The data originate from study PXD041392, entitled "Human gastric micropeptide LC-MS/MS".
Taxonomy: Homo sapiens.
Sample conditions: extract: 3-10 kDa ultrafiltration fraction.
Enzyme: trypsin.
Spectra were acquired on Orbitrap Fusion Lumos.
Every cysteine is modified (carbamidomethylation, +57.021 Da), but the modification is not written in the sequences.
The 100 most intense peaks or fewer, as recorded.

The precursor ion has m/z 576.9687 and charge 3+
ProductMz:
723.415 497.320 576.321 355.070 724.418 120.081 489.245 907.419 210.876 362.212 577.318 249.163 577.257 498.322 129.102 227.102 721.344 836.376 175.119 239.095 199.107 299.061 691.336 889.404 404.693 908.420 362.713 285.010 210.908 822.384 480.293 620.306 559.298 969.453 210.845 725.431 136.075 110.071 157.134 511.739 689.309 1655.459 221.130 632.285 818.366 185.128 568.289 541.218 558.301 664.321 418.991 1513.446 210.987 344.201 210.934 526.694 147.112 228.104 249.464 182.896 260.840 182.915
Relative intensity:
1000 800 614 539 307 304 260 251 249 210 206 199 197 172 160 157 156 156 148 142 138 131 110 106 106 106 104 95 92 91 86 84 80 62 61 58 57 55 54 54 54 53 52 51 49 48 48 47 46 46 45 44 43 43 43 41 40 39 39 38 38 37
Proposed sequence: TDKTADGFAVPEPPKR [probable]
Calculated monoisotopic mass: 1727.8842 Da | Precursor mass error: +0.0 ppm | Cleavages seen: 7 of 15 | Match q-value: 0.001 | Species: Homo sapiens | Precursor neutral mass: 1727.884 Da
Explained peaks: immonium F (120.081), y1 (175.119), int(PE-CO) (199.107), int(PE) (227.102), int(PE)+i (228.104), y4^2 (249.163), y6^2 (362.212), y6^2+i (362.713), y4-NH3 (480.293), y4 (497.320), y4+i (498.322), b6 (632.285), b7 (689.309), y6 (723.415), y6+i (724.418), b8-H2O (818.366), b8 (836.376), b9-H2O (889.404), b9 (907.419), b9+i (908.420)